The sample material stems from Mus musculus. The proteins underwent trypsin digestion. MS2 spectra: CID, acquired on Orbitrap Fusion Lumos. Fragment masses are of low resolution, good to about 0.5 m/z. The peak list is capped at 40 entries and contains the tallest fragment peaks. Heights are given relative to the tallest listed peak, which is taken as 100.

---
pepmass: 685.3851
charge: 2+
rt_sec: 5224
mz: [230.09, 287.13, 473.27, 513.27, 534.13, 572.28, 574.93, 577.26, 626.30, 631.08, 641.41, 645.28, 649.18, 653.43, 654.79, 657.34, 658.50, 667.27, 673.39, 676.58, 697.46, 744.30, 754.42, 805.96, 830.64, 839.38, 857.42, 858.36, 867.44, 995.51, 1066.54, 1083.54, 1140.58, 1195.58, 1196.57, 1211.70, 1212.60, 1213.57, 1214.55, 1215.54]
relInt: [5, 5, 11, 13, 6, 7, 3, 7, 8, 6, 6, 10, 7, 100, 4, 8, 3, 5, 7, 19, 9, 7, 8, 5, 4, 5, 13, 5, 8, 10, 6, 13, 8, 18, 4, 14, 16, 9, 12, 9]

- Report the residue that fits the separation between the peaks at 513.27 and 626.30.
  Subtraction gives 113.03, which matches the residue mass of leucine or isoleucine (L/I) (113.08).

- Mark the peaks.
  673.39 y6 | 744.30 y7 | 857.42 y8 | 1083.54 y10 | 287.13 b1 | 513.27 b3 | 626.30 b4 | 697.46 b5 | 754.42 b6 | 867.44 b7 | 995.51 b8 | 1195.58 b10 | 839.38 y8-H2O | 676.58 precursor-H2O++ | 858.36 y8 13C | 1196.57 b10 13C

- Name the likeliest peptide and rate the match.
  (+229.16)-GPELAGLQAER
Match probability: 0.99

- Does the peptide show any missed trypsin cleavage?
  The peptide contains none.